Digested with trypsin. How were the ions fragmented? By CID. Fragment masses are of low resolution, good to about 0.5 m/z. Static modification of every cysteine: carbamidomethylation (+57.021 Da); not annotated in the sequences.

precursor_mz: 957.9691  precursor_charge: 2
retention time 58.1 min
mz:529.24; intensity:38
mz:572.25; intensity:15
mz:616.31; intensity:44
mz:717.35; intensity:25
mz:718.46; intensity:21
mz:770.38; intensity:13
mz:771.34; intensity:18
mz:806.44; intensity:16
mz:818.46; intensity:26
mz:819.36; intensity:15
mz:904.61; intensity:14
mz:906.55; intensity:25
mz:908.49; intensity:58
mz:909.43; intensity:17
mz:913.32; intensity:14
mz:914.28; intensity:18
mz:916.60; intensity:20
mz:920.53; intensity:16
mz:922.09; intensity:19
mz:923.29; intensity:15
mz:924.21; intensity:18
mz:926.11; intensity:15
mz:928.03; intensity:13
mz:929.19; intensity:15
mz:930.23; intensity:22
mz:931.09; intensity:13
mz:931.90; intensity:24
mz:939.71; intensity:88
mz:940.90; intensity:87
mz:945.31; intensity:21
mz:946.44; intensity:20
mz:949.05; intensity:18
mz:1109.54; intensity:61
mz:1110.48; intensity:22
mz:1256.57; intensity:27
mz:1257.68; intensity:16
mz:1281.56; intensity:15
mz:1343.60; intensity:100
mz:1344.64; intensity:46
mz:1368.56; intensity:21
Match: LEDTISFYQTTSPDVAK
Estimated confidence: 99%
Mods: none; Precursor error: -1.1 ppm; Intensity explained: 47%; Bonds covered: 8 of 16; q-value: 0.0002; Precursor neutral mass: 1913.924 Da
Labelled peaks:
mz,ion
1343.60,y12
1109.54,y10
1344.64,y12 13C
616.31,y6
529.24,y5
1256.57,y11
818.46,y8
717.35,y7
1110.48,y10 13C
1368.56,b12-H2O
946.44,y9
949.05,parent-H2O++
806.44,b7
1257.68,y11 13C
1281.56,b11-H2O
572.25,b5
819.36,y8 13C